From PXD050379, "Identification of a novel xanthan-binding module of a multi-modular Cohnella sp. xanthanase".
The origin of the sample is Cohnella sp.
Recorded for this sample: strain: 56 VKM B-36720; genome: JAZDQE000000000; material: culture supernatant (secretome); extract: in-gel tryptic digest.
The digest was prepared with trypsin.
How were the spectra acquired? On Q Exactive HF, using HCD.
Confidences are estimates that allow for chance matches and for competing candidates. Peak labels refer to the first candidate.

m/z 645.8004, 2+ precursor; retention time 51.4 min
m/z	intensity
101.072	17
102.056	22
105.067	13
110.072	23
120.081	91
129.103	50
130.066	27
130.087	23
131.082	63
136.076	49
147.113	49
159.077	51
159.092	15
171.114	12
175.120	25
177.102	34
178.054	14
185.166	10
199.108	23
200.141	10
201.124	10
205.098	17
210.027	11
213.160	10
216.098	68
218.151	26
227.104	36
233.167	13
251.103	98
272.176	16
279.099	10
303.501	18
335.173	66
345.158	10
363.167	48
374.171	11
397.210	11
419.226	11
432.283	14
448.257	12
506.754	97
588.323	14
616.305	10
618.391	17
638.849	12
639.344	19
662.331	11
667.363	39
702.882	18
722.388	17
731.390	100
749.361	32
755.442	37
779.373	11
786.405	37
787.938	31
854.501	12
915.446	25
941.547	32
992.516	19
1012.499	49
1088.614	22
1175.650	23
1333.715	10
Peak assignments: 147.11 y1 | 397.21 y3 | 639.34 y5 | 786.41 y6 | 915.45 y7 | 1012.50 y8 | 506.75 y8²⁺ | 279.10 b2 | 129.10 y1-H2O | 130.09 y1-NH3 | 251.10 a2 | 374.17 internal-PEF | 102.06 Imm-E | 120.08 Imm-F | 136.08 Imm-Y
Assignment: DYPEFLEYSK (prob. 0.99)
PTMs: none | Chemical formula: C61H83N11O20 | Monoisotopic mass: 1289.5816 Da | Error: +3.6 ppm | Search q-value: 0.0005 | Protein match: serine-type D-Ala-D-Ala carboxypeptidase (KB449_30670, A0ABT6TR75) | Protein positions: 216-225 | Order not shown by the fragments: D1-Y2, L6-E7, Y8-S9